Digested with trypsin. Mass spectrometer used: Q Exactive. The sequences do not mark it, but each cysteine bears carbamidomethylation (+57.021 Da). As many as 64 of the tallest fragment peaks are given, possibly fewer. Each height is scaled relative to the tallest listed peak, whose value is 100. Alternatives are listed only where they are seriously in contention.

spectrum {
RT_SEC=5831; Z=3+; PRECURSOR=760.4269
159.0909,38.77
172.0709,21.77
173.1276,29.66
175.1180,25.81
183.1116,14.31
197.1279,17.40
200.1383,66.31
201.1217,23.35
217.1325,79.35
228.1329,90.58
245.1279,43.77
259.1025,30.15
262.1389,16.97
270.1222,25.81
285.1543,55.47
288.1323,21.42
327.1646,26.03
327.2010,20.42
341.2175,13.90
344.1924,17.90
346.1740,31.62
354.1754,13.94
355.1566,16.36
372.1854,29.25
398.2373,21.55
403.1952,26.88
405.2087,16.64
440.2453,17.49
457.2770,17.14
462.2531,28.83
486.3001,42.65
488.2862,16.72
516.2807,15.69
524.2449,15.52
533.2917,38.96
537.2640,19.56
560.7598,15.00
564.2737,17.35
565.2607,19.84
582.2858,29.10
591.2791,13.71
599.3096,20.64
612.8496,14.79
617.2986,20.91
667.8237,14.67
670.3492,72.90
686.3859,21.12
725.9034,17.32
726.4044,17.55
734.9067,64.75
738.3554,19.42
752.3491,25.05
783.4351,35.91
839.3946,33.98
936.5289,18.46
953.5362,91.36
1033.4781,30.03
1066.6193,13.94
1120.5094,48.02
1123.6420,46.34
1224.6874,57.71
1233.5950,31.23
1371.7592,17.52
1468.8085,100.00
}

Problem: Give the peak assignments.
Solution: 262.1389 y2 | 462.2531 y4 | 533.2917 y5 | 670.3492 y6 | 783.4351 y7 | 953.5362 y9 | 1066.6193 y10 | 1123.6420 y11 | 1224.6874 y12 | 612.8496 y12(2+) | 1371.7592 y13 | 686.3859 y13(2+) | 1468.8085 y14 | 734.9067 y14(2+) | 201.1217 b2 | 372.1854 b4 | 599.3096 b6 | 327.1646 y6-NH3(2+) | 440.2453 y8-NH3(2+) | 725.9034 y14-H2O(2+) | 183.1116 b2-H2O | 354.1754 b4-H2O | 355.1566 b4-NH3 | 582.2858 b6-NH3 | 173.1276 a2 | 344.1924 a4 | 172.0709 int. NG | 197.1279 int. VP | 200.1383 int. LN-CO | 217.1325 int. PF-CO | 228.1329 int. LN | 245.1279 int. PF | 259.1025 int. SNG | 285.1543 int. NGL | 327.2010 int. NIV | 341.2175 int. LNI | 346.1740 int. PFT | 398.2373 int. GLNI | 403.1952 int. PFTG | 457.2770 int. IVPF | 516.2807 int. PFTGI | 726.4044 y14-H2O(2+) 13C

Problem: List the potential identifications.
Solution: {"LSNGLNIVPFTGIGLIHASLDK": "99%"}

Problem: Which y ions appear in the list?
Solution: y2, y4, y5, y6, y7, y9, y10, y11, y12, y13 and y14.

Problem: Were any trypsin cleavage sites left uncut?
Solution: There are none.